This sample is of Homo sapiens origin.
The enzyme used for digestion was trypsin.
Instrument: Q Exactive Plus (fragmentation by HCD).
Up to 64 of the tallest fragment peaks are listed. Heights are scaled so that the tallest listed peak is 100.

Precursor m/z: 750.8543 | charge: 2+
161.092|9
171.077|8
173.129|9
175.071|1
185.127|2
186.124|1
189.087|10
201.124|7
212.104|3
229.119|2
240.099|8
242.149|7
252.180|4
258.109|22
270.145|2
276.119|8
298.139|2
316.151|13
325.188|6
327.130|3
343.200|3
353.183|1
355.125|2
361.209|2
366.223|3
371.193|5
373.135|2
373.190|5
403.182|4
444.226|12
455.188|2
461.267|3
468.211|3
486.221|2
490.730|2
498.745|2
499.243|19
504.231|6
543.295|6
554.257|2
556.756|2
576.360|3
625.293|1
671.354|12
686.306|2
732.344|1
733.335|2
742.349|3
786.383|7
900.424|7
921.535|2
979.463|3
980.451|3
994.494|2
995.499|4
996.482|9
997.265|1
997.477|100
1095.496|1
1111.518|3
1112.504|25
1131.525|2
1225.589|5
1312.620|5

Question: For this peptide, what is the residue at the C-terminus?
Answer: R (arginine).

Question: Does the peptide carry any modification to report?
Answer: Yes. Mods: a heavy SILAC label on R14.

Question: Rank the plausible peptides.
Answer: TSSLDPNDQVAMGR(+10)
P(correct): 99%

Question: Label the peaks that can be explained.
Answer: a2 = 161.092 | b2-H2O = 171.077 | int. SL-CO = 173.129 | int. SS = 175.071 | y1 = 185.127 | b2 = 189.087 | int. SL = 201.124 | int. PN = 212.104 | int. LD = 229.119 | y2 = 242.149 | b3-H2O = 258.109 | b3 = 276.119 | int. SLD-H2O = 298.139 | int. SLD = 316.151 | int. DPN = 327.130 | b4-H2O = 371.193 | y3 = 373.190 | int. SSLD = 403.182 | y4 = 444.226 | int. PNDQ = 455.188 | b5-H2O = 486.221 | y9-NH3 2+ = 490.730 | y9 2+ = 499.243 | b5 = 504.231 | y5 = 543.295 | int. PNDQV = 554.257 | y10 2+ = 556.756 | int. PNDQVA = 625.293 | y6 = 671.354 | y7 = 786.383 | y8 = 900.424 | y9-H2O = 979.463 | y9-NH3 = 980.451 | y9 = 997.477 | y10 = 1112.504 | y11 = 1225.589 | y12 = 1312.620

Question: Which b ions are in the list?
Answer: b2, b3 and b5.